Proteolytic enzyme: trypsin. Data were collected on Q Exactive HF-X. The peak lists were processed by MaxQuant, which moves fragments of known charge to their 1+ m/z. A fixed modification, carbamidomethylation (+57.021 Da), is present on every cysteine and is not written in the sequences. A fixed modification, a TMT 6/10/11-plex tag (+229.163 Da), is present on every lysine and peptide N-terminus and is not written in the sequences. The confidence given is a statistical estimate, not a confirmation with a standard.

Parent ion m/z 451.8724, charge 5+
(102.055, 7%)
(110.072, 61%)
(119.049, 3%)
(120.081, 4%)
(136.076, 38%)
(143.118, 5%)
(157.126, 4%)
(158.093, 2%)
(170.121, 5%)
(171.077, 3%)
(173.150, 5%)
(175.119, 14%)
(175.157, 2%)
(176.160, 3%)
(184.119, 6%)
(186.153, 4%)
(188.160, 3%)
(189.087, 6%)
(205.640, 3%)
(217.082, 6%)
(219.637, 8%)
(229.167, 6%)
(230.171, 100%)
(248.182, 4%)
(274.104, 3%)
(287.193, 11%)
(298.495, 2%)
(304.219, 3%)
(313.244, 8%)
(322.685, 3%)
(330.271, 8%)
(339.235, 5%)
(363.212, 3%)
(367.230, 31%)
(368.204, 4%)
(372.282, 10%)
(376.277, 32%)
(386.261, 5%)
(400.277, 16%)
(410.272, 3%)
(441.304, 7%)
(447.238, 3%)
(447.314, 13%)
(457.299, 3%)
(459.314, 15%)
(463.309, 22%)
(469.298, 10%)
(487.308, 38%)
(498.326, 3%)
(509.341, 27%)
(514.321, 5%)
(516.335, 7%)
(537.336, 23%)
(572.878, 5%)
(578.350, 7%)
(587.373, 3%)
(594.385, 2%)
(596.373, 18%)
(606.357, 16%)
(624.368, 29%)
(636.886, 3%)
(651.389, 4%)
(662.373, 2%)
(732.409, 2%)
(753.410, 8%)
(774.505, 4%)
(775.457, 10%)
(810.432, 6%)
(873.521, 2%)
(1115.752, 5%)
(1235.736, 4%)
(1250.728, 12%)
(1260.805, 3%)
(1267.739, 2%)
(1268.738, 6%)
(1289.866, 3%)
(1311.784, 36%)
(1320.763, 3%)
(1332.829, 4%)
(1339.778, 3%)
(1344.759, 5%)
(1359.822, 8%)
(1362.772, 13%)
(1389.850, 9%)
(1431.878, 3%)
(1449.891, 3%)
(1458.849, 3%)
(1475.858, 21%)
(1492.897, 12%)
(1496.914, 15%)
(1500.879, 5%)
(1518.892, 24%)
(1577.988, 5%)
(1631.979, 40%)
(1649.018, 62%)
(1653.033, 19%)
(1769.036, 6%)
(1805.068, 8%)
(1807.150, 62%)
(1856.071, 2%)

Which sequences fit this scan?
1. GISHLEEKELKER [very high]

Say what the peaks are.
102.055 [imm E]; 110.072 [imm H]; 158.093 [y1-NH3]; 175.119 [y1]; 230.171 [whole tag]; 287.193 [b1]; 372.282 [a2]; 400.277 [b2]; 459.314 [a3]; 469.298 [b3-H2O]; 487.308 [b3]; 596.373 [a4]; 606.357 [b4-H2O]; 624.368 [b4]; 774.505 [y4]; 1260.805 [y6]; 1389.850 [y7]; 1500.879 [y8-H2O]; 1518.892 [y8]; 1631.979 [y9]; 1769.036 [y10]; 1856.071 [y11]

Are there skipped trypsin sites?
2, namely after K8 and K11.

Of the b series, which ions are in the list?
b1, b2, b3 and b4.